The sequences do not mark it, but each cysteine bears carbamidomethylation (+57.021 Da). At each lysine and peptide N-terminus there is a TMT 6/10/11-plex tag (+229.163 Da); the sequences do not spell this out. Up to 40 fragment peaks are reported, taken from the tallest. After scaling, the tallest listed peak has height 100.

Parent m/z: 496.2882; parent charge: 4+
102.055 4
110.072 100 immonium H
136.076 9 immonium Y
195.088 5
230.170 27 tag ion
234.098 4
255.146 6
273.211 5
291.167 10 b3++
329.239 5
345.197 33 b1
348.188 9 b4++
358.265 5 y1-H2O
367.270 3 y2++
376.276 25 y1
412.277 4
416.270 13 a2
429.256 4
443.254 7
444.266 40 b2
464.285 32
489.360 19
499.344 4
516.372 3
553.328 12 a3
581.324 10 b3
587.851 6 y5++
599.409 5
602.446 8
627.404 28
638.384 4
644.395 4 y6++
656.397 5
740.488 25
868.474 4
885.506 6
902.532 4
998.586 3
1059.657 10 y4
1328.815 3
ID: DVHNLDYYKK
How sure: 0.99
Modifications: only the fixed ones; Calculated mass: 1981.1241 Da; Explained intensity: 62%; Cleavages seen: 8 of 9; Source protein: Fibroblast growth factor receptor 3 (FGFR3, P22607); Species: Homo sapiens; Order not fixed by the main ion series: none

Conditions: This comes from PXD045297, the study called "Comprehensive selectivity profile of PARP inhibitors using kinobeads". Sampled organism(s): Homo sapiens. The sample: material: lysate mix of HEK293, K-562, HepG2 cells and placenta; method: kinobeads pull-down, TMT labelled. Digestion of the proteins employed trypsin.